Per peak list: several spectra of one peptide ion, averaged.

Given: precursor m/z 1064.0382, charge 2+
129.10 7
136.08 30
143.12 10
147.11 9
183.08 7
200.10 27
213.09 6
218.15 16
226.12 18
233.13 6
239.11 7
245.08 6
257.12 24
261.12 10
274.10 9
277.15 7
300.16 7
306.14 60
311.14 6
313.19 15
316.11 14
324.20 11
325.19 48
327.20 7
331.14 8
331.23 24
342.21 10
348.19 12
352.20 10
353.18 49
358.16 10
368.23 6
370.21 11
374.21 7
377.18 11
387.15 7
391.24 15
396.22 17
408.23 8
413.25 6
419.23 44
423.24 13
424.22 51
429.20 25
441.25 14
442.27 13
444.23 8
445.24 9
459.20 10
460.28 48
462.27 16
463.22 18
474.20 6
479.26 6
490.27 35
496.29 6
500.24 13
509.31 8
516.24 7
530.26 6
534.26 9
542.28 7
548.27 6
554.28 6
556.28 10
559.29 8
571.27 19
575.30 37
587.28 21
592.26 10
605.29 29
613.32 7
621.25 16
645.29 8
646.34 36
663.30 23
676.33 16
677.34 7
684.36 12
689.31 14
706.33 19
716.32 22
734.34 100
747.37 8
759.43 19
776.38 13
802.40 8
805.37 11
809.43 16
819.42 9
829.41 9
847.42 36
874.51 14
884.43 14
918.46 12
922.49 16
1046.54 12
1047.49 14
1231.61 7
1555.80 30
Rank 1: QAGIAMPQVAIYHAPDINAF
Probability: 99%
Elemental formula: C97H147N25O27S; Calculated monoisotopic mass: 2126.0619 Da; Bonds covered: 10 of 19; Protein match: Protease HtpX (htpX, P23894); Location: 88-107; Protein's organism: Escherichia coli; Stretches of unproven order: Q1-A2, P7-V9, A10-I11, P15-F20
Ion assignments: b5-17 = 424.22, b4-17 = 353.18, int PQV = 325.19, immonium Y = 136.08, y14 = 1555.80, b2 = 200.10, b3 = 257.12, int PQVA = 396.22, y6 = 676.33, int AGIA = 313.19, y8 = 884.43, y9 = 1047.49, b5 = 441.25, b5-18 = 423.24, int AIY = 348.19, b4 = 370.21, a4 = 342.21, b4-18 = 352.20, y7 = 747.37, int PQVAI = 509.31, b3-18 = 239.11, y6 iso1 = 677.34, y11 = 1231.61, b2-17 = 183.08, b6-18 = 554.28, a5 = 413.25

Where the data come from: The sample was taken from Escherichia coli. The method of fragmentation was HCD.